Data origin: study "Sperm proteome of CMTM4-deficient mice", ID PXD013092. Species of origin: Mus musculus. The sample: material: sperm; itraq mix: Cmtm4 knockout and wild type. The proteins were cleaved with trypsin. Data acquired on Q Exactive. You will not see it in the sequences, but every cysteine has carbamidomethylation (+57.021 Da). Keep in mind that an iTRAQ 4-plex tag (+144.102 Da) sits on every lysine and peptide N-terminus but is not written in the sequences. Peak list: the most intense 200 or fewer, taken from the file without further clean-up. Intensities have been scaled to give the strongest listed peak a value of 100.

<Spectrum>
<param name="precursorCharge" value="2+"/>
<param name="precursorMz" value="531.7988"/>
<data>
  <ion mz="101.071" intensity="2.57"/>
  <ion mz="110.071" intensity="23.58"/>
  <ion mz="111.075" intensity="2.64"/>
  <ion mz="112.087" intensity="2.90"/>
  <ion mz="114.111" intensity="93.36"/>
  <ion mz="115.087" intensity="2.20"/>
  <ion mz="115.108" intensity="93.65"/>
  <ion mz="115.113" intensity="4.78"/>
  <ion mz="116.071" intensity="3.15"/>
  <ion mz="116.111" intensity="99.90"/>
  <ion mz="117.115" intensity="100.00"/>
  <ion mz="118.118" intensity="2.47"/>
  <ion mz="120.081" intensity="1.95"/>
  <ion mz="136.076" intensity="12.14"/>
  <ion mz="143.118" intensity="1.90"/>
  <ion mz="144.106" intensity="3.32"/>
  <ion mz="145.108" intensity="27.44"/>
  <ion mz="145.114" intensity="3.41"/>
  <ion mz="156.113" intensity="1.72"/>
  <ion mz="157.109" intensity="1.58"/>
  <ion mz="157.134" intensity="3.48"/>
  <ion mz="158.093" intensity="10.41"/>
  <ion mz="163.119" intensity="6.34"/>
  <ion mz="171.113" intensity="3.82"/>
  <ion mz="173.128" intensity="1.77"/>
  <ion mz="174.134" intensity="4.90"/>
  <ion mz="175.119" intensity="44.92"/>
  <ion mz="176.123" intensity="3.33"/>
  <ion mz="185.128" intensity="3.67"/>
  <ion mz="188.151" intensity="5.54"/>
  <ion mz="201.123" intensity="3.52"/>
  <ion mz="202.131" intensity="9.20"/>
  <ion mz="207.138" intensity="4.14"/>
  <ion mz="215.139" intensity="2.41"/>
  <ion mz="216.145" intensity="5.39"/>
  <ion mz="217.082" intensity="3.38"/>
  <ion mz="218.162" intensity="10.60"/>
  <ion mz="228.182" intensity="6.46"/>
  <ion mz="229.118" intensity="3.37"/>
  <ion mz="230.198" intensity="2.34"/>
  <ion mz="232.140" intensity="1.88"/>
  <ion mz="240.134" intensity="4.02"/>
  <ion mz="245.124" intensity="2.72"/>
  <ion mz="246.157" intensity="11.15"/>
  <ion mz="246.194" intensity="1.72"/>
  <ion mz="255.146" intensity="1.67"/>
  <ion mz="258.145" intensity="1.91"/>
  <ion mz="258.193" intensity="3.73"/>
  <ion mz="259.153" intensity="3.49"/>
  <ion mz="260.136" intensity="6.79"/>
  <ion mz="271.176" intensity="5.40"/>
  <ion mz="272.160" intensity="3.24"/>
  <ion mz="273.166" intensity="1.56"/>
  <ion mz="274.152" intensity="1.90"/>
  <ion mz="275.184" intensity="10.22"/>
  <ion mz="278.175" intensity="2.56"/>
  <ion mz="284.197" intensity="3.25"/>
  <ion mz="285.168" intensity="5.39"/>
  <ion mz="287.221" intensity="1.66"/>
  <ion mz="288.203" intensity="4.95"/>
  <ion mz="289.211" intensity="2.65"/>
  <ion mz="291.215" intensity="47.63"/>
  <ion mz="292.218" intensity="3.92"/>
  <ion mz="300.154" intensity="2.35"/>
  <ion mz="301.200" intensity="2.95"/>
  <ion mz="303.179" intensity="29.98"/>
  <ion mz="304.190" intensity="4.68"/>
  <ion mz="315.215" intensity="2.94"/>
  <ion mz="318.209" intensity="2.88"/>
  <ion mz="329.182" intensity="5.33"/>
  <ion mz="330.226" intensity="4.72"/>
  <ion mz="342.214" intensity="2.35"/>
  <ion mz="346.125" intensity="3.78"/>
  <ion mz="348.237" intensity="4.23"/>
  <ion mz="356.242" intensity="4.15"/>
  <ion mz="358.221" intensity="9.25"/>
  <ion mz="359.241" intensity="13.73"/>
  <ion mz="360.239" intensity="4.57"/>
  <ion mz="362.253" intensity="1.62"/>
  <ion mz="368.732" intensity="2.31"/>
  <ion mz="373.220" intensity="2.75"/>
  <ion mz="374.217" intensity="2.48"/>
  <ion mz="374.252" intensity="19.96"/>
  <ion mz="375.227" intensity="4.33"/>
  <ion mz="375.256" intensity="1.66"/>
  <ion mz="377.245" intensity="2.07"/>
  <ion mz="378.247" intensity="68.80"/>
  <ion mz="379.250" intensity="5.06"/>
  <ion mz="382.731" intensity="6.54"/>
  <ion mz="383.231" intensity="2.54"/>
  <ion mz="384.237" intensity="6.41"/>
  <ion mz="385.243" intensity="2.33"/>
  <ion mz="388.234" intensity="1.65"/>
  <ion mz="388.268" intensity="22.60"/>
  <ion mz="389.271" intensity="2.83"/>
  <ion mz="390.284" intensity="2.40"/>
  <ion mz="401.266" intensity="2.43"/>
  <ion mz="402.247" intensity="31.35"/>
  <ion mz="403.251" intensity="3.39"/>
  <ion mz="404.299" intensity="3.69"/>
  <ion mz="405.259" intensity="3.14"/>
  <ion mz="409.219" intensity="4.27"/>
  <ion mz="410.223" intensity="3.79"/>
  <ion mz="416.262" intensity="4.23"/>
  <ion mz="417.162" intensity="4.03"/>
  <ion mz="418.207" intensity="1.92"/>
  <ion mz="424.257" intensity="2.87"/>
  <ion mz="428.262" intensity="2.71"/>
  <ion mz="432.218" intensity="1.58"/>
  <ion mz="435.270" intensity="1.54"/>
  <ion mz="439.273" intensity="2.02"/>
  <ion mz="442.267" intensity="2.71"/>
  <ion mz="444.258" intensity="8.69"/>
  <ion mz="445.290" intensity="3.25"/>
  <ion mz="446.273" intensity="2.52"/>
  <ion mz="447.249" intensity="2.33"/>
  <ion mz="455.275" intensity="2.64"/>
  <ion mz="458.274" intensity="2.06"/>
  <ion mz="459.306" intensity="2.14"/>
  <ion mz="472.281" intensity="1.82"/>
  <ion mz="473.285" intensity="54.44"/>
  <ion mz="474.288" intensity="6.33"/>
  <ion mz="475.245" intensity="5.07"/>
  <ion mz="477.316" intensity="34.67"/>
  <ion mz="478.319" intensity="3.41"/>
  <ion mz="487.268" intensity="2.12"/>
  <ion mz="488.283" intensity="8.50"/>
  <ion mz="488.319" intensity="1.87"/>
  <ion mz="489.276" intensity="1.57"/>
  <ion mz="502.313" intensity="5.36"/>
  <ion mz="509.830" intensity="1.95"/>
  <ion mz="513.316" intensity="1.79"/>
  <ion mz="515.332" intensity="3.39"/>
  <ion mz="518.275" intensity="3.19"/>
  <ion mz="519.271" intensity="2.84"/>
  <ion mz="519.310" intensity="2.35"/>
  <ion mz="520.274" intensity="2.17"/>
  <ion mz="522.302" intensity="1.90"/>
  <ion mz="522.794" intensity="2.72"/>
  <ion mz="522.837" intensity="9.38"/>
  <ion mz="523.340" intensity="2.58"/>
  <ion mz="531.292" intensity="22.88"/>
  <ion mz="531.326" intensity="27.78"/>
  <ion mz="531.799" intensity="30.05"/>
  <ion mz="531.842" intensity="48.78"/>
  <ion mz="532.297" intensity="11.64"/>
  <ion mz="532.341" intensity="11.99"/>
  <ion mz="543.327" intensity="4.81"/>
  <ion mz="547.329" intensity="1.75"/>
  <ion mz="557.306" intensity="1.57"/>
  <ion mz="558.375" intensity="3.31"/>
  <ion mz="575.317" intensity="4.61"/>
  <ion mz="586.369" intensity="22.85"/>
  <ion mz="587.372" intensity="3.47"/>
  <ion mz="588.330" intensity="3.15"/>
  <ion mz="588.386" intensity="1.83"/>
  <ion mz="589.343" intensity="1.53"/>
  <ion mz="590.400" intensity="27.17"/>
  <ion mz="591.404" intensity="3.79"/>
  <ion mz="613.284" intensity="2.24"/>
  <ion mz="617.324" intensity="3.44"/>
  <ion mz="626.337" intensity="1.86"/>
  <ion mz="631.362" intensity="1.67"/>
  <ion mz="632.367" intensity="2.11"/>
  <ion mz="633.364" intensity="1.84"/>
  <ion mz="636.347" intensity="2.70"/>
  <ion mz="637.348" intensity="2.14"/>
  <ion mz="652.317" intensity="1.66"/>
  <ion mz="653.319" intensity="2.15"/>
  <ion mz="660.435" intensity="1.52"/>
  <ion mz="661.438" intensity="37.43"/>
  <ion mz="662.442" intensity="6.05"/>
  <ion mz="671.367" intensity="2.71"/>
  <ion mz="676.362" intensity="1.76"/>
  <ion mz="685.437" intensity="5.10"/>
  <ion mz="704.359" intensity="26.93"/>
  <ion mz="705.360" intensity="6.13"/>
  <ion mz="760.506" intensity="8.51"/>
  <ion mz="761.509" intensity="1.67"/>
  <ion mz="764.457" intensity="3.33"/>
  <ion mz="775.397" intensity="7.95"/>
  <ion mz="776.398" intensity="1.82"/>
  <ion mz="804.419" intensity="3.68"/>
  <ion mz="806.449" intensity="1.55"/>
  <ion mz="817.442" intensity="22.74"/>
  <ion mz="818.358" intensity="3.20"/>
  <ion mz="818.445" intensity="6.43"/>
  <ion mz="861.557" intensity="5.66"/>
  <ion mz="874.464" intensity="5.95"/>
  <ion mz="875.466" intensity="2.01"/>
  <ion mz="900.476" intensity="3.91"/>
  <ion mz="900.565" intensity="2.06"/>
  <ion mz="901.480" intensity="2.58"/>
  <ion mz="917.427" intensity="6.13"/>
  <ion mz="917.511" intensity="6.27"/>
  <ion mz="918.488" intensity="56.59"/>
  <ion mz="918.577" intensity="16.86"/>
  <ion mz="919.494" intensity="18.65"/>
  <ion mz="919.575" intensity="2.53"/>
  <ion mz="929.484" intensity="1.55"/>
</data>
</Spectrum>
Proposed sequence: TLSEEAIR [99%]
Modified residues: only the fixed ones; Chemical formula: C42[13C]3H79N12[15N]O16; Calculated mass: 1061.5839 Da; Error: -0.8 ppm; Matched intensity: 37%; Organism: Mus musculus; Observed mass: 1061.583 Da; Order taken from the database: none
Ion assignments: 112.087 -> imm. R-NH3, 114.111 -> reporter, 115.108 -> reporter, 115.113 -> reporter, 116.111 -> reporter, 117.115 -> reporter, 118.118 -> reporter iso1, 145.108 -> cleaved tag, 157.109 -> y1-H2O, 158.093 -> y1-NH3, 175.119 -> y1, 176.123 -> y1 iso1, 218.162 -> a1, 246.157 -> b1, 271.176 -> y2-NH3, 288.203 -> y2, 342.214 -> y3-NH3, 359.241 -> b2, 428.262 -> b3-H2O, 446.273 -> b3, 488.283 -> y4, 522.794 -> prec-H2O(2+), 531.799 -> prec(2+), 532.297 -> prec(2+) iso1, 557.306 -> b4-H2O, 575.317 -> b4, 617.324 -> y5, 676.362 -> a5, 704.359 -> b5, 705.360 -> b5 iso1, 775.397 -> b6, 776.398 -> b6 iso1, 817.442 -> y7, 818.445 -> y7 iso1